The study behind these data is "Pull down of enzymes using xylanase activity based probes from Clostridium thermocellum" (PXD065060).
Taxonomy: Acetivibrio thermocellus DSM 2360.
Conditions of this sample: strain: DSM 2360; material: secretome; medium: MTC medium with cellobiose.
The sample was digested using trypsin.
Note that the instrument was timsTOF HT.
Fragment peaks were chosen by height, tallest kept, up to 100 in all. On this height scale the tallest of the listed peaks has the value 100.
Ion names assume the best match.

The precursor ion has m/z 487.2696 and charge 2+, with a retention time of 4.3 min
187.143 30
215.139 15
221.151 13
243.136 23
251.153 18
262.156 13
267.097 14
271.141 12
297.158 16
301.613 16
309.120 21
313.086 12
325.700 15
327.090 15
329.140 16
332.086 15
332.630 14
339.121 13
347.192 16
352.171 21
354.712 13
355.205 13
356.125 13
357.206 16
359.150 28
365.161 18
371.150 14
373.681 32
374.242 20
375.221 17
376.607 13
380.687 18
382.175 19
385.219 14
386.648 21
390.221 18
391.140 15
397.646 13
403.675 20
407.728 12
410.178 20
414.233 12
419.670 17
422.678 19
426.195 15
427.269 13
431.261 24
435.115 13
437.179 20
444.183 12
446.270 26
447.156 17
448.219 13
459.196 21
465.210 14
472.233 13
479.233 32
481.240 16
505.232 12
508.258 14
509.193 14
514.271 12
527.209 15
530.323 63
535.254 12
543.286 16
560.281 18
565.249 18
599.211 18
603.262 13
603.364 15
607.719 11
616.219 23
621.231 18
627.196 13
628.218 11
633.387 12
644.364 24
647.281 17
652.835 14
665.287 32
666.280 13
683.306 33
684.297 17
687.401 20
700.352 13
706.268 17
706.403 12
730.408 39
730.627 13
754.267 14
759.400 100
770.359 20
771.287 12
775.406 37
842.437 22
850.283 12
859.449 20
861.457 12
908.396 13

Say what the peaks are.
759.400: y7; 530.323: y5; 187.143: a2; 431.261: y4; 644.364: y6; 374.242: y3; 543.286: b5; 426.195: b4-H2O; 215.139: b2; 414.233: y4-NH3

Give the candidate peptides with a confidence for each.
TIDNVGNIK [0.98]